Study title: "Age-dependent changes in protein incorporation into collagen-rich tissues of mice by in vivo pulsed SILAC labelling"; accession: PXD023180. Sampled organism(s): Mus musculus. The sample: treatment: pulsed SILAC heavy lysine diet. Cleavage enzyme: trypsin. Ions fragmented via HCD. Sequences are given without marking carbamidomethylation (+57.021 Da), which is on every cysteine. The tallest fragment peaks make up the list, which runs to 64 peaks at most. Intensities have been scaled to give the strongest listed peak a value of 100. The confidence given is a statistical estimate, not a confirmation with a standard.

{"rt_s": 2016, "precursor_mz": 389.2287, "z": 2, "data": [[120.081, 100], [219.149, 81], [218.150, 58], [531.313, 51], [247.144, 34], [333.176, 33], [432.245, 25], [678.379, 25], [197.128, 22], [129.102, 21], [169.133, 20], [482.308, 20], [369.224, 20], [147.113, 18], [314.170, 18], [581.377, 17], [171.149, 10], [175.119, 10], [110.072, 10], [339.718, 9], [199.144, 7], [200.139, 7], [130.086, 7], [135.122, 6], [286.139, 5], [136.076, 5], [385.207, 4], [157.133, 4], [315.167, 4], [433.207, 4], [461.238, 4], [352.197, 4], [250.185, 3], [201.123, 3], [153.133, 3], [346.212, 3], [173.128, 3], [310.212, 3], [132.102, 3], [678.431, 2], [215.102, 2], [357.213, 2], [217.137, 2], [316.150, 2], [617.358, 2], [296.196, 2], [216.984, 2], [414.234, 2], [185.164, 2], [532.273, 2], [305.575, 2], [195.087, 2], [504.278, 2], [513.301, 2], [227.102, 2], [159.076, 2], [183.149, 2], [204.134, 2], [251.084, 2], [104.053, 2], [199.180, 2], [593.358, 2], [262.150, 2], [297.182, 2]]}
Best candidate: VFVVDAK (very high)
PTMs: none
Chemical formula: C37H60N8O10
Theoretical neutral mass: 776.4432 Da
Precursor mass error: -0.5 ppm
Cleavages seen: 6 of 6
Precursor neutral mass: 776.443 Da
Residues the ladder does not order: none
Ions assigned: 147.113: y1; 218.150: y2; 333.176: y3; 432.245: y4; 531.313: y5; 678.379: y6; 247.144: b2; 346.212: b3; 129.102: y1-H2O; 130.086: y1-NH3; 200.139: y2-H2O; 201.123: y2-NH3; 315.167: y3-H2O; 316.150: y3-NH3; 414.234: y4-H2O; 513.301: y5-H2O; 219.149: a2; 171.149: int(VV-CO); 199.144: int(VV); 215.102: int(VD); 286.139: int(VDA); 314.170: int(VVD); 385.207: int(VVDA); 461.238: int(FVVD); 120.081: imm. F